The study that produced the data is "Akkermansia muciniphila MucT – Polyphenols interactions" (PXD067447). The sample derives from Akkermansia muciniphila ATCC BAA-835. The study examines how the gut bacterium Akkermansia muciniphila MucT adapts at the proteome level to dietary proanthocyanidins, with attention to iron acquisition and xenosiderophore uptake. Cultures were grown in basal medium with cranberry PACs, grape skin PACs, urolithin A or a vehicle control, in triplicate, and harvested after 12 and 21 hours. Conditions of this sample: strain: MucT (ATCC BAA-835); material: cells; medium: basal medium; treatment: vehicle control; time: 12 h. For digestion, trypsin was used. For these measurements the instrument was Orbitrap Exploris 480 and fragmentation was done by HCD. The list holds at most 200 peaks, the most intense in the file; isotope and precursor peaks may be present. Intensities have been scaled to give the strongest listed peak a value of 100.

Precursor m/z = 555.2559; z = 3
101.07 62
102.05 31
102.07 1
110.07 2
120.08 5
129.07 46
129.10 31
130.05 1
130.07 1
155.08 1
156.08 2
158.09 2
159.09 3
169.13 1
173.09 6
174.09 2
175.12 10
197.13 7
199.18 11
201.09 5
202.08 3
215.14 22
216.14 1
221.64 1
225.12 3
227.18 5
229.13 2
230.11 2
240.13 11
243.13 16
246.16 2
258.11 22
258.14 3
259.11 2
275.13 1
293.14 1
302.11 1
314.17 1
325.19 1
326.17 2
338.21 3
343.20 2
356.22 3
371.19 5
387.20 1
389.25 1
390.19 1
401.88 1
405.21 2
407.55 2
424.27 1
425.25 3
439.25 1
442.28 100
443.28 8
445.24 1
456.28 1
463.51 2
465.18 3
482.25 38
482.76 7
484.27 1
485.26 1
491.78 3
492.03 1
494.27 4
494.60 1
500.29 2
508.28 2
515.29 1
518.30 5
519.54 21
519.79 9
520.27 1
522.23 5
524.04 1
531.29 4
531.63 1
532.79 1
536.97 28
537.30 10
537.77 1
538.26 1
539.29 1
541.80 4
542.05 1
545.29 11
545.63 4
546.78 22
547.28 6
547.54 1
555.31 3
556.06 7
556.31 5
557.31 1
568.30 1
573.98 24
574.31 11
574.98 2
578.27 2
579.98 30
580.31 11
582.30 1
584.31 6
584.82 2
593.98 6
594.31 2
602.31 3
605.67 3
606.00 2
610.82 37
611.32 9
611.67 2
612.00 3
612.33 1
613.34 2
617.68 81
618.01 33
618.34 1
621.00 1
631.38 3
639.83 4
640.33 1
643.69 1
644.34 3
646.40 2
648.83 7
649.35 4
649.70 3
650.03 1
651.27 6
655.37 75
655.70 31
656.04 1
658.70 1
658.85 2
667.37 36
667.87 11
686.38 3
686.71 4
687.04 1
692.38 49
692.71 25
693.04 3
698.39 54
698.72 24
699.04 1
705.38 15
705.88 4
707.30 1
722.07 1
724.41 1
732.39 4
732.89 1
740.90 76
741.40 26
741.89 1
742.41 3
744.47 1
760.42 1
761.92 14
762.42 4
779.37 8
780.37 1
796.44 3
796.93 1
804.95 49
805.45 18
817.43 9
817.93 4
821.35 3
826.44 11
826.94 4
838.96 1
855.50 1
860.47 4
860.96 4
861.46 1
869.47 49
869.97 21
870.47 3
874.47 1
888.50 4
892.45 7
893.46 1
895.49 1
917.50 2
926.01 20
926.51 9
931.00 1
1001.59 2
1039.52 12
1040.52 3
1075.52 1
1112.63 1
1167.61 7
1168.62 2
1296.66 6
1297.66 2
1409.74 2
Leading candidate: NSGVWDALNELGDHH
Conf.: strong
Mods: none
Monoisotopic mass: 1662.7386 Da
Error: +4.3 ppm
Species: Akkermansia muciniphila
Observed mass: 1662.746 Da
Peaks accounted for:
- y(1)+, 156.08
- y(2)+, 293.14
- y(4)+, 465.18
- y(5)+, 578.27
- y(6)+, 707.30
- y(7)+, 821.35
- b(2)+, 202.08
- b(3)+, 259.11
- y(2)-H2O+, 275.13
- a(2)+, 174.09
- imm. E, 102.05
- imm. H, 110.07
- imm. W, 159.09